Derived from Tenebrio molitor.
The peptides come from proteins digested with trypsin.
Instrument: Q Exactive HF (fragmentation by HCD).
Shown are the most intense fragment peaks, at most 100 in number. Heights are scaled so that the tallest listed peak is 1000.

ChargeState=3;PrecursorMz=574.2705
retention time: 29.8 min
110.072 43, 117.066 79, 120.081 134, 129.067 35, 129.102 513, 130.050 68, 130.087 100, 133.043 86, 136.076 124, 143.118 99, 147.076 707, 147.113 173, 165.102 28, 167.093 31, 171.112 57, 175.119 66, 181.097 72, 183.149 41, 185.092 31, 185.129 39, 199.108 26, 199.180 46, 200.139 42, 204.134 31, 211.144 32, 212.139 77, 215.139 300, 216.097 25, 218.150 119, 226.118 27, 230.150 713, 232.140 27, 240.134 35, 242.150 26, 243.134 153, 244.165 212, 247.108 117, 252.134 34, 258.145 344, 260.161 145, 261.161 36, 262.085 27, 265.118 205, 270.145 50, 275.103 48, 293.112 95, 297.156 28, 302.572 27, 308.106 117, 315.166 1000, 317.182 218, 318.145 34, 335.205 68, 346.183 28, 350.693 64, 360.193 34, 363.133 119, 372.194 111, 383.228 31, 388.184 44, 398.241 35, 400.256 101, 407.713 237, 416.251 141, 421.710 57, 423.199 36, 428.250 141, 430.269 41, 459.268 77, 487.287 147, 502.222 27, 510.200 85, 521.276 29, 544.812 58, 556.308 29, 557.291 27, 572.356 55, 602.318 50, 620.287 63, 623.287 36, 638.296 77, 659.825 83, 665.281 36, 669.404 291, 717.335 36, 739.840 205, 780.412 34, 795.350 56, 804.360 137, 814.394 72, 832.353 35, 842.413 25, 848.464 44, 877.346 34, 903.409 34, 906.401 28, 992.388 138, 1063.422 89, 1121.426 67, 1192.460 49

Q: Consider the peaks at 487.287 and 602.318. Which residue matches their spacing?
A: The spacing comes out at 115.031. That corresponds to aspartate (D), residue mass 115.027.

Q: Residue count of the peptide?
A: 15 residues.

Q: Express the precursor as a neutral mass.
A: 1719.790 Da. Working: subtract the proton mass 1.00728 from the m/z, then multiply by 3.

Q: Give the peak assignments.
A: 147.113 is y1 +K | 218.150 is y2 +A | 416.251 is y4 +PT | 487.287 is y5 +A | 602.318 is y6 +D | 717.335 is y7 +D | 814.394 is y8 +P | 659.825 is y12++ | 739.840 is y13++ +C(cam) | 804.360 is y14++ +E | 243.134 is b2 +IE | 129.102 is y1-H2O | 130.087 is y1-NH3 | 200.139 is y2-H2O | 398.241 is y4-H2O | 795.350 is y14-H2O++ | 215.139 is a2 | 133.043 is imm C(cam) | 136.076 is imm Y

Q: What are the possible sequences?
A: IEC(cam)GQRYPDDAPTAK
Estimated probability: 99%
Also possible: -

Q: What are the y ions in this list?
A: y1, y2, y4, y5, y6, y7, y8, y12, y13 and y14.

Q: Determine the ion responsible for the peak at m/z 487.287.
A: m/z 487.287: y5, the last 5 residues (APTAK), charge 1+.

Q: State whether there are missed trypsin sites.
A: 1 altogether: after R6.